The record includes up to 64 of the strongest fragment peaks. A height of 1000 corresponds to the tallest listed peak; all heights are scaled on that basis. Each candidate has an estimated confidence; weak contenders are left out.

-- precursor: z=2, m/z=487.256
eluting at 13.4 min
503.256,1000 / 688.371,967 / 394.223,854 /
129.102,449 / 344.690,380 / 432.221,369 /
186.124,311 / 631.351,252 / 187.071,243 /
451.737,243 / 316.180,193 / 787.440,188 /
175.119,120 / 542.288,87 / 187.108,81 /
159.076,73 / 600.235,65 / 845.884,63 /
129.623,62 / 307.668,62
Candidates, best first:
- ADVGKAGAER (confidence 0.99)
Mods: none | Theoretical neutral mass: 972.4989 Da | Intensity explained: 88% | Bonds covered: 7 of 9 | Organism: Homo sapiens
Fragment annotation: 159.08 [a2+]; 175.12 [y1+]; 186.12 [internal GK]; 187.07 [b2+]; 307.67 [y6-NH3++]; 316.18 [y6++]; 344.69 [y7++]; 394.22 [y8++]; 432.22 [y4+]; 451.74 [y9++]; 503.26 [y5+]; 542.29 [b6+]; 631.35 [y6+]; 688.37 [y7+]; 787.44 [y8+]

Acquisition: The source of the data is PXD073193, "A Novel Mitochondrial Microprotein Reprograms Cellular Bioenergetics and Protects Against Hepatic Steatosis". The biological source of the sample is Homo sapiens. The study looks for proteins that interact with MNP33, a newly found 28-amino-acid mitochondrial microprotein that protects against hepatic steatosis. Proteins were immunoprecipitated from human cells, run on a gel, and excised bands were analysed by LC-MS/MS in duplicate experiments. Experimental condition: extract: immunoprecipitate, in-gel tryptic digest. Enzyme used for proteolysis: trypsin. The peptide ions were fragmented by HCD; the mass spectrometer was Orbitrap Exploris 480.